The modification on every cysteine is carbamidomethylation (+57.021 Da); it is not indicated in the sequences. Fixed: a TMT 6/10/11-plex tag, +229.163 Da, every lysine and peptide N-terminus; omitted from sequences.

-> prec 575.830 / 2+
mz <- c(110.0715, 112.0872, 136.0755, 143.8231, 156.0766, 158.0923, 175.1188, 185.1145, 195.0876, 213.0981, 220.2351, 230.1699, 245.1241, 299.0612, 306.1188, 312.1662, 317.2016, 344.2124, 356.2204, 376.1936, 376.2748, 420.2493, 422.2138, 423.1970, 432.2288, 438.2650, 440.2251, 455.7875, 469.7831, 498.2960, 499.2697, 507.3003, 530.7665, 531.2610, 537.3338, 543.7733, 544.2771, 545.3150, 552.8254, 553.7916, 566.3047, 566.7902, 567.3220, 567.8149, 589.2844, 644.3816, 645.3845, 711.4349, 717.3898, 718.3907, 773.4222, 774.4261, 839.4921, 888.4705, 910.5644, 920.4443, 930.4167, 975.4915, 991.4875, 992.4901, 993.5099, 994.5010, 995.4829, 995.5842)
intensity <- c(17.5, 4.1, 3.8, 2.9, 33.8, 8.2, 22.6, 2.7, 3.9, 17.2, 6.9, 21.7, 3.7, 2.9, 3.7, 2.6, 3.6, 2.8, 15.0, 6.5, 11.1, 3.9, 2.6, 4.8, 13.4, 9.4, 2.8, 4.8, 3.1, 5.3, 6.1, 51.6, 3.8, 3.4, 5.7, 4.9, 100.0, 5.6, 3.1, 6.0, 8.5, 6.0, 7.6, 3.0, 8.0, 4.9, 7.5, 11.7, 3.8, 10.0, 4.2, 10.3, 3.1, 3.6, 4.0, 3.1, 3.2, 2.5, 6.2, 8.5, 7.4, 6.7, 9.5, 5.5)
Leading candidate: IRPDQVGH
Confidence: high, 95%
Competing matches: -
Molecular formula: C47[13C]4H84N15[15N]O14
Theoretical neutral mass: 1149.6457 Da
Bond coverage: 4 of 7
Precursor neutral mass: 1149.645 Da
Cleavage: one end was not made by the enzyme
Order not fixed by the main ion series: I1-D4
Assignments: imm(H) (110.0715), imm(R-NH3) (112.0872), y(1) (156.0766), y(2)-H2O (195.0876), y(2) (213.0981), cleaved tag (230.1699), y(3) (312.1662), b(4)²⁺ (356.2204), b(5)²⁺ (420.2493), y(4)-H2O (422.2138), y(4)-NH3 (423.1970), y(4) (440.2251), b(6)²⁺ (469.7831), b(7)²⁺ (498.2960), parent-NH3²⁺ (567.3220), b(4) (711.4349), b(5) (839.4921), b(7) (995.5842)

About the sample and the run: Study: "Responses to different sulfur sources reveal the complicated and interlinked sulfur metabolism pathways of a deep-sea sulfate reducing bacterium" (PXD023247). The sample material stems from Oceanidesulfovibrio marinus. Conditions of this sample: run type: fraction series; strain: CS1; material: cells. The digesting enzyme was trypsin. These are HCD spectra acquired on Q Exactive Plus.